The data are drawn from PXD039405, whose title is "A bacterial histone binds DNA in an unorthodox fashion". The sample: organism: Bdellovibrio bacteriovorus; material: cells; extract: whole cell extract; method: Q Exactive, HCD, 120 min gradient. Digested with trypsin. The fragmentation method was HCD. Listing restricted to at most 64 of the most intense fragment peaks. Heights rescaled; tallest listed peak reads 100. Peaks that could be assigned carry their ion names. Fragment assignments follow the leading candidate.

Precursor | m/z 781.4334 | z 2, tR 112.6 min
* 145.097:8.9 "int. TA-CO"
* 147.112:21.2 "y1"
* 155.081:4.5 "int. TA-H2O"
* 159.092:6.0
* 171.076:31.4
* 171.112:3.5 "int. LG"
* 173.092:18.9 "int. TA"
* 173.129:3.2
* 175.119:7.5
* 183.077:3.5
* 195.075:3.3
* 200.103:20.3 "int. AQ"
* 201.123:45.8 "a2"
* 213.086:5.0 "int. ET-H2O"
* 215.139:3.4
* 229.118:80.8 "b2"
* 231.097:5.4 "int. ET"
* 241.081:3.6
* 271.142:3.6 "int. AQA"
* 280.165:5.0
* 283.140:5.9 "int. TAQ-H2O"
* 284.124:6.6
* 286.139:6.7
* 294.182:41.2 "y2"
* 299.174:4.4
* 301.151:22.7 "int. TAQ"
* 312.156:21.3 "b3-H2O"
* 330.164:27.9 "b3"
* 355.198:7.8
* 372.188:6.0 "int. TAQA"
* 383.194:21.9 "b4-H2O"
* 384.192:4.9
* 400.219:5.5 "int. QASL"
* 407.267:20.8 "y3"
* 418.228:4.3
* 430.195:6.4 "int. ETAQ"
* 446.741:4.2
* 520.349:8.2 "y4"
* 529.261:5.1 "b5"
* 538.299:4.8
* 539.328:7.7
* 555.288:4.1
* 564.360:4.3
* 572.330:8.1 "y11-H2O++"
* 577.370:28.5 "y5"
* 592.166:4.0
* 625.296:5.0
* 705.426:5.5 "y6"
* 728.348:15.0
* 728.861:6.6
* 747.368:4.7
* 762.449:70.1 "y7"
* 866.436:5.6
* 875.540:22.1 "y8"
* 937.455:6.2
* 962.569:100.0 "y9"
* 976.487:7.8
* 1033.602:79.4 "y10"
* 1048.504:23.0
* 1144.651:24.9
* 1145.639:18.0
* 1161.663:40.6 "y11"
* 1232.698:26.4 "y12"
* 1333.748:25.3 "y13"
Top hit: VETAQASLGQGLIFK
Reliability: confident
Modifications: none | Elemental formula: C70H116N18O22 | Monoisotopic mass: 1560.8512 Da | Error: +0.7 ppm | Protein: Ppx/GppA phosphatase N-terminal domain-containing protein (B9G79_11205, A0A1Z3N9E5) | Position in protein: 312-326 | Taxon: Bdellovibrio bacteriovorus | Order taken from the database: V1-E2